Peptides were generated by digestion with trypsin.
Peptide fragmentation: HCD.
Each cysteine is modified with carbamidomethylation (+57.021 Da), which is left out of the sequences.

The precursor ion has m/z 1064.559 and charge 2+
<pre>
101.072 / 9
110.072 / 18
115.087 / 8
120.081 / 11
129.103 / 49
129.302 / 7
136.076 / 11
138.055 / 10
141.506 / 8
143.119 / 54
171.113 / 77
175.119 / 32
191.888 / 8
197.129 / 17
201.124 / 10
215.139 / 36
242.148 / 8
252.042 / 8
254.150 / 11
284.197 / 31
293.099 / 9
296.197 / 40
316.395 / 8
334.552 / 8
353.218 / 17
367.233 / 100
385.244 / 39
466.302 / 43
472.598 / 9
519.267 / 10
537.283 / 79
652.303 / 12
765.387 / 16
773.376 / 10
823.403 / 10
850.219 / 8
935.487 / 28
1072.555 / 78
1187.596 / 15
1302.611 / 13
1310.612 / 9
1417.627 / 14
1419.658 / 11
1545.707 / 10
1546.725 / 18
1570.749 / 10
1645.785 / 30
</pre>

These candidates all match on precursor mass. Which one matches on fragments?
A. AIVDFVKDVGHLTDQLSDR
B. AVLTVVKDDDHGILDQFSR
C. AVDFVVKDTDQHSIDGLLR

The answer is B, AVLTVVKDDDHGILDQFSR. b and y ion matches: 2 for A, 14 for B and 2 for C.

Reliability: 99%
Marked peaks:
| m/z | ion |
|---|---|
| 101.072 | imm(Q) |
| 110.072 | imm(H) |
| 120.081 | imm(F) |
| 143.119 | a2 |
| 171.113 | b2 |
| 175.119 | y1 |
| 197.129 | internal LT-H2O |
| 201.124 | internal TV |
| 215.139 | internal LT |
| 284.197 | b3 |
| 367.233 | b4-H2O |
| 385.244 | b4 |
| 466.302 | b5-H2O |
| 519.267 | y4-H2O |
| 537.283 | y4 |
| 652.303 | y5 |
| 765.387 | y6 |
| 773.376 | y13++ |
| 935.487 | y8 |
| 1072.555 | y9 |
| 1187.596 | y10 |
| 1302.611 | y11 |
| 1417.627 | y12 |
| 1545.707 | y13 |